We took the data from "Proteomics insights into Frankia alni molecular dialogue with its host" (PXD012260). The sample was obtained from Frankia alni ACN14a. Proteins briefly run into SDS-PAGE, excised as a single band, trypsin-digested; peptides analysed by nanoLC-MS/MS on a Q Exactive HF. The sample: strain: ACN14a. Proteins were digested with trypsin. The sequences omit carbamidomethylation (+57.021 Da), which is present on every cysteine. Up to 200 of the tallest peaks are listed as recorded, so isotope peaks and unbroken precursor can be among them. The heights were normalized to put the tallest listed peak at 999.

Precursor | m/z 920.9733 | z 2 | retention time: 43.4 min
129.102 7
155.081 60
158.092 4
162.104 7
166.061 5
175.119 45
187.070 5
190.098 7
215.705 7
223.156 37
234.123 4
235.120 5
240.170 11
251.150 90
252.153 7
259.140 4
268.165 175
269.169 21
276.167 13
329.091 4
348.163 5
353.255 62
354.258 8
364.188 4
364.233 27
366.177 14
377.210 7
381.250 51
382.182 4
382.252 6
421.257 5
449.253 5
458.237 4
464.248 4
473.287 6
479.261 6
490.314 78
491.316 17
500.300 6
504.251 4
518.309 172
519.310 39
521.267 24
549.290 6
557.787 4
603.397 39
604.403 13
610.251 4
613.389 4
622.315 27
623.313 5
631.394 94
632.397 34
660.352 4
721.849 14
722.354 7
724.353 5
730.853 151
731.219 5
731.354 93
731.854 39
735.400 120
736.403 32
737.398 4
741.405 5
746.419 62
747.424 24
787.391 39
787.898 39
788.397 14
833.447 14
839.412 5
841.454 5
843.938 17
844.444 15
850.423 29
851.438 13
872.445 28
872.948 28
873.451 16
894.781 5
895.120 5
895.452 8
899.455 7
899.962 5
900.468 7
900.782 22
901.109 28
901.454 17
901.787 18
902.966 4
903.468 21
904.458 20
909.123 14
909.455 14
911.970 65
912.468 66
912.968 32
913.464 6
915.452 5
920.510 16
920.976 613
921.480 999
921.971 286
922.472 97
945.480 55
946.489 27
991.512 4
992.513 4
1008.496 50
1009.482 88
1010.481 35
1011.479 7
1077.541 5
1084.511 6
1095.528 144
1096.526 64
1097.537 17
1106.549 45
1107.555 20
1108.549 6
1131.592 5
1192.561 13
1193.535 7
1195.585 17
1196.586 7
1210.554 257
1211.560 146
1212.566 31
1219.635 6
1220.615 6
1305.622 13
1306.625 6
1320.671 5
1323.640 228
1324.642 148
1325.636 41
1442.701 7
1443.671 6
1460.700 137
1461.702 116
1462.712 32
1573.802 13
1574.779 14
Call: PGLLHLDSSADLTGSTTR
Chance of being right: 99%
Not ruled out: -
Modifications: none
Calculated monoisotopic mass: 1839.9327 Da
Precursor mass error: -0.3 ppm
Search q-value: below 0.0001
Taxon: Frankia alni
Measured neutral mass: 1839.932 Da
Order not fixed by the main ion series: S9-A10
Assigned peaks: {"155.08": "b2", "158.09": "y1-NH3", "175.12": "y1", "187.07": "AD internal", "223.16": "LH-CO internal", "240.17": "a3", "251.15": "LH internal", "252.15": "LH internal 13C", "259.14": "y2-NH3", "268.17": "b3", "269.17": "b3 13C", "276.17": "y2", "353.26": "a4", "354.26": "a4 13C", "364.23": "LLH internal", "366.18": "HLD internal", "377.21": "y3", "381.25": "b4", "382.25": "b4 13C", "421.26": "GLLH internal", "464.25": "y4", "479.26": "LHLD internal", "490.31": "a5", "491.32": "a5 13C", "500.30": "b5-H2O", "518.31": "b5", "519.31": "b5 13C", "521.27": "y5", "603.40": "a6", "604.40": "a6 13C", "613.39": "b6-H2O", "622.32": "y6", "623.31": "y6 13C", "631.39": "b6", "632.40": "b6 13C", "721.85": "y14-H2O^2", "722.35": "y14-H2O^2 13C", "730.85": "y14^2", "731.35": "y14^2 13C", "731.85": "y14^2 13C2", "735.40": "y7", "736.40": "y7 13C", "746.42": "b7", "747.42": "b7 13C", "787.39": "y15^2", "787.90": "y15^2 13C", "788.40": "y15^2 13C2", "833.45": "b8", "843.94": "y16^2", "844.44": "y16^2 13C", "850.42": "y8", "872.45": "y17^2", "872.95": "y17^2 13C", "873.45": "y17^2 13C2", "911.97": "precursor-H2O^2", "912.47": "precursor-H2O^2 13C", "912.97": "precursor-H2O^2 13C2", "913.46": "precursor-H2O^2 13C3", "920.98": "precursor^2", "921.48": "precursor^2 13C", "991.51": "b10", "992.51": "b10 13C", "1008.50": "y10", "1095.53": "y11", "1096.53": "y11 13C", "1097.54": "y11 13C2", "1106.55": "b11", "1107.56": "b11 13C", "1108.55": "b11 13C2", "1193.54": "y12-NH3", "1210.55": "y12", "1211.56": "y12 13C", "1212.57": "y12 13C2", "1219.64": "b12", "1305.62": "y13-H2O", "1306.63": "y13-H2O 13C", "1320.67": "b13", "1323.64": "y13", "1324.64": "y13 13C", "1325.64": "y13 13C2", "1442.70": "y14-H2O", "1443.67": "y14-NH3", "1460.70": "y14", "1461.70": "y14 13C", "1462.71": "y14 13C2"}